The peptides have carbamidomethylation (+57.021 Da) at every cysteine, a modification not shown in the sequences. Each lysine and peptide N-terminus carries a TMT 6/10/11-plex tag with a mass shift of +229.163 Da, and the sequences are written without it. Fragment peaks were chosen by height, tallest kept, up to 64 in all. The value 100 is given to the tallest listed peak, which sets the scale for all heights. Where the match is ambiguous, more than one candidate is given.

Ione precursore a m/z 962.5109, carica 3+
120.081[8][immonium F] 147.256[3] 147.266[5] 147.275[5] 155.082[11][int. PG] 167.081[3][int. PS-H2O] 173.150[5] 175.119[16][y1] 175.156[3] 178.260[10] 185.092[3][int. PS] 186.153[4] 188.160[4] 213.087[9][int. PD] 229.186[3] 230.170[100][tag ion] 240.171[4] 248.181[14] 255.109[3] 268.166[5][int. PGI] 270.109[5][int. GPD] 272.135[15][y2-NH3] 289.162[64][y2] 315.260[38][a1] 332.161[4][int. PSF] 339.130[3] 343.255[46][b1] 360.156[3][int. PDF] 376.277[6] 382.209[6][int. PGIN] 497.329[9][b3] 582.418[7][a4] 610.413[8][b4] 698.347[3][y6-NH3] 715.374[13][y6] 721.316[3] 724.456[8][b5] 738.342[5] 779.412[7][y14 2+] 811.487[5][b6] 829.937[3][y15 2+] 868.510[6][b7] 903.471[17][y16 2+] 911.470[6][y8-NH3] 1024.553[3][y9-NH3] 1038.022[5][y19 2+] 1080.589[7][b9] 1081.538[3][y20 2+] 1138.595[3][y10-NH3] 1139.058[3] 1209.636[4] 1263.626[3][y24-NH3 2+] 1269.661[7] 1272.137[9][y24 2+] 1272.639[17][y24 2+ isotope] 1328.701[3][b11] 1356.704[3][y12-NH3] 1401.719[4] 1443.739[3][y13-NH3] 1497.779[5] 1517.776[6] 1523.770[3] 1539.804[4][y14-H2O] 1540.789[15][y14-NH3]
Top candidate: LPGINSGPDFTPSFANLGRPTLN[Deamidated]NR
Estimated confidence: 99%
Mods: deamidation on N23; Calculated mass: 2884.5034 Da; Mass error: +2.6 ppm; Cleavages seen: 12 of 24; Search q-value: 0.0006; Observed mass: 2884.511 Da

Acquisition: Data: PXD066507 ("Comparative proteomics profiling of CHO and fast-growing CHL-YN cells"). The sample originates from Cricetulus griseus. The sample: tmt channels: CHO-K1-IgG cells, CHL-YN-IgG cells, lung tissue (triplicates); fraction: 24. The digestion used trypsin. Data were collected with HCD fragmentation on Orbitrap Fusion Lumos.